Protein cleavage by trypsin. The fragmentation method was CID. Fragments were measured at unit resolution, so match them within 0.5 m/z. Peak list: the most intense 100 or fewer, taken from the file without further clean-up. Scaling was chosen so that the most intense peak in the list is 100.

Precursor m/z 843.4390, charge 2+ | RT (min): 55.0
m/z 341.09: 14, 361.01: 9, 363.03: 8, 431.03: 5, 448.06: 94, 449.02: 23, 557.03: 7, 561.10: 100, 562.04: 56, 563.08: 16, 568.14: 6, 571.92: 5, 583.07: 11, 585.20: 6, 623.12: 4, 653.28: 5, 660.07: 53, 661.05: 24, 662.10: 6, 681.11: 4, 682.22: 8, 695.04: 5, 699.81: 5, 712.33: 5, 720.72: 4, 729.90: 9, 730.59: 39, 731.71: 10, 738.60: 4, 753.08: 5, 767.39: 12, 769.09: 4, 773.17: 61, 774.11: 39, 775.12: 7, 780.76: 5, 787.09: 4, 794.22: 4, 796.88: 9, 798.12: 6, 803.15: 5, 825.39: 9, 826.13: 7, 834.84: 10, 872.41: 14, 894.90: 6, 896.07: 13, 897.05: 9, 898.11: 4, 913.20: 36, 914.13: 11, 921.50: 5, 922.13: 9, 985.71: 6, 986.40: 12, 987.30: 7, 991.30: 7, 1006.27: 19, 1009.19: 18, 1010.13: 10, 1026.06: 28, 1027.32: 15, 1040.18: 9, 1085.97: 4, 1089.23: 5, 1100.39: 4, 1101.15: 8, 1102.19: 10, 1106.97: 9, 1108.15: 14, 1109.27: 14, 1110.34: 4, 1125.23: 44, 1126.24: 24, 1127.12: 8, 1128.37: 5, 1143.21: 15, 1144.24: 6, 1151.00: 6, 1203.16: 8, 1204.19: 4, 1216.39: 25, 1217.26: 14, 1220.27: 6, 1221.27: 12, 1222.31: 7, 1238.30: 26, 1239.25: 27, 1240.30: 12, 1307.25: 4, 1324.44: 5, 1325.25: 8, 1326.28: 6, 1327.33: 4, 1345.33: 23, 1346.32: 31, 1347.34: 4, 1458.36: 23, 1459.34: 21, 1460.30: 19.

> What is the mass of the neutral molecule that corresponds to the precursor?
Neutral mass: 1684.863 Da; formula: (m/z − 1.00728) × 2.

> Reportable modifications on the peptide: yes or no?
No modifications to list.

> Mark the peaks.
341.09 [b3]; 361.01 [y3]; 431.03 [y4-NH3]; 448.06 [y4]; 449.02 [y4 iso1]; 557.03 [a5]; 561.10 [y5]; 568.14 [b5-NH3]; 585.20 [b5]; 660.07 [y6]; 661.05 [y6 iso1]; 682.22 [b6-H2O]; 729.90 [y13(2+)]; 773.17 [y7]; 774.11 [y7 iso1]; 872.41 [y8]; 896.07 [b8-NH3]; 897.05 [b8-NH3 iso1]; 913.20 [b8]; 914.13 [b8 iso1]; 986.40 [y9]; 987.30 [y9 iso1]; 1009.19 [b9-NH3]; 1010.13 [b9-NH3 iso1]; 1026.06 [b9]; 1108.15 [b10-NH3]; 1125.23 [b10]; 1126.24 [b10 iso1]; 1216.39 [y11]; 1217.26 [y11 iso1]; 1220.27 [b11-H2O]; 1221.27 [b11-NH3]; 1222.31 [b11-NH3 iso1]; 1238.30 [b11]; 1325.25 [b12]; 1326.28 [b12 iso1]; 1345.33 [y12]; 1458.36 [y13]; 1459.34 [y13 iso1]

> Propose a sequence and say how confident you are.
VQIEDDNVLVISGER (confident)

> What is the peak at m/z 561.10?
The signal at m/z 561.10 corresponds to y5, namely the last 5 residues (ISGER), charge 1+.

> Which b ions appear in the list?
b3, b5, b8, b9, b10, b11 and b12.